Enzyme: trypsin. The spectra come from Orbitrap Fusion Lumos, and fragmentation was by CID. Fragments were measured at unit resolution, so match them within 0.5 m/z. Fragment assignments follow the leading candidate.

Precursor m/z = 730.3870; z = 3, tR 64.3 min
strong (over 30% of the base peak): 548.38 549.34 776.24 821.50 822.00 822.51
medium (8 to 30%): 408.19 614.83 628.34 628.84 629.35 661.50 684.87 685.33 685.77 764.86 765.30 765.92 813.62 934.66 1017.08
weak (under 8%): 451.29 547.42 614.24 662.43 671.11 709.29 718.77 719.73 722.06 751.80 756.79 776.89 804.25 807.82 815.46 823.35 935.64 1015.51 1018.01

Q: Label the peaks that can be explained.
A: 451.29 [y1 +K[TMTpro]] | 548.38 [y2 +P] | 661.50 [y3 +L] | 821.50 [y4 +C[Carbamidomethyl]] | 934.66 [y5 +L] | 813.62 [y11 2+] | 815.46 [b4] | 408.19 [b4 2+] | 628.34 [b8 2+] | 684.87 [b9 2+ +L] | 765.30 [b10 2+ +C[Carbamidomethyl]] | 662.43 [y3 M+1]

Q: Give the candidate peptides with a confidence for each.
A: [TMTpro]-C[Carbamidomethyl]VNHYGGYLC[Carbamidomethyl]LPK[TMTpro], firm

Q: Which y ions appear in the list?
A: y1, y2, y3, y4, y5 and y11.